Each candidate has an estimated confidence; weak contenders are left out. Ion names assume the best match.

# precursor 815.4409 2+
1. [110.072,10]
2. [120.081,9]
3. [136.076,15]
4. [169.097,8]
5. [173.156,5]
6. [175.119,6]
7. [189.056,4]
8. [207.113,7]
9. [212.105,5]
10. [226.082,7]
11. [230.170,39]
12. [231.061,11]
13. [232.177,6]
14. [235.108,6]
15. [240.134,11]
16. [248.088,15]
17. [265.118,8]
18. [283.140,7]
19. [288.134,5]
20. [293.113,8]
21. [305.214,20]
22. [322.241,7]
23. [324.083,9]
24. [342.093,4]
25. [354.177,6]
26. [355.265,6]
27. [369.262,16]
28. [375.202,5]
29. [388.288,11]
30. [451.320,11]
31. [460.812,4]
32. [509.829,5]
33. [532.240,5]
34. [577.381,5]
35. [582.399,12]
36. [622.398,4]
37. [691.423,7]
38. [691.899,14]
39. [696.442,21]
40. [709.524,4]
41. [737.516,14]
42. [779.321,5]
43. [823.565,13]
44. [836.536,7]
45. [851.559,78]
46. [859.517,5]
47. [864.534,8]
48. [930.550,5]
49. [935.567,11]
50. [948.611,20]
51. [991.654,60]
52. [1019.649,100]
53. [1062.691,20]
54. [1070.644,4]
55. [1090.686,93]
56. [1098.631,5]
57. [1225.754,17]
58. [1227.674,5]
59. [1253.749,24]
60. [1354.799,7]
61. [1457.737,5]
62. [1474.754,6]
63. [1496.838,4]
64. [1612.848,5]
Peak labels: 136.076: Imm-Y | 169.097: int PA | 207.113: int AY-CO | 212.105: int NP | 231.061: y(2)-NH3 | 235.108: int AY | 240.134: int PAA | 248.088: y(2) | 265.118: int YE-CO | 283.140: int NPA | 293.113: int YE | 305.214: whole tag | 354.177: int NPAA | 532.240: int PAAYE | 691.899: b(7)++ | 709.524: a(1) | 737.516: b(1) | 779.321: y(7) | 823.565: a(2) | 851.559: b(2) | 948.611: b(3) | 991.654: a(4) | 1019.649: b(4) | 1062.691: a(5) | 1090.686: b(5) | 1225.754: a(6) | 1253.749: b(6) | 1496.838: b(8)
Assignment: (+304.21)-K(+304.21)NPAAYEND - 0.99
Calculated mass: 1628.8655 Da; Precursor error: +1.1 ppm; Bond coverage: 8 of 8; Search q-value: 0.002; Organism: Homo sapiens; Peptide ends: one end was not made by the enzyme; Stretches of unproven order: none

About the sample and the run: The sample material stems from Homo sapiens. Experimental condition: strain: HepaRG. The peptides result from digestion with trypsin.